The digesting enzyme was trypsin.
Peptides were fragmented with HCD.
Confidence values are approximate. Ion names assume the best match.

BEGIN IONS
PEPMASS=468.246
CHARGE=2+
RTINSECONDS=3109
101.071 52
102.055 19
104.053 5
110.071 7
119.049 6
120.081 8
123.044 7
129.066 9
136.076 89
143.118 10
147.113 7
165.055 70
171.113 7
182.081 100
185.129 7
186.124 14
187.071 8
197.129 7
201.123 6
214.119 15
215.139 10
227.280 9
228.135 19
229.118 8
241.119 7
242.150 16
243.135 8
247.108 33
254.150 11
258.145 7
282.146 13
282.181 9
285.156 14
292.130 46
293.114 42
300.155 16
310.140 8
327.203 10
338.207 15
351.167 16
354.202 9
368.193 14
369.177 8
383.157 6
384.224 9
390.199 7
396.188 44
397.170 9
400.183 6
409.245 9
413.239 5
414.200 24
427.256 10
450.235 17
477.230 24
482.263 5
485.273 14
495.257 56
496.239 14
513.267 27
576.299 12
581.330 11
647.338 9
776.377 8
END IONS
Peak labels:
y1 +Y	182.081
y2 +Q	310.140
b2 +EG	187.071
b3 +L	300.155
b4 +N	414.200
b5 +V	513.267
y2-H2O	292.130
y2-NH3	293.114
b3-H2O	282.146
b4-H2O	396.188
b4-NH3	397.170
b5-H2O	495.257
b5-NH3	496.239
a1	102.055
a5	485.273
int GL-CO	143.118
int GL	171.113
int NV-CO	186.124
int NV	214.119
int LN	228.135
int LQ	242.150
int GLN	285.156
int LNV	327.203
int GLNV	384.224
Imm-Q	101.071
Imm-Y	136.076
What it could be:
  EGLNVLQY (confidence 0.99)
Modified residues: none
Formula: C42H66N10O14
Calculated mass: 934.4760 Da
Intensity explained: 62%
Measured neutral mass: 934.477 Da
Order not shown by the fragments: E1-G2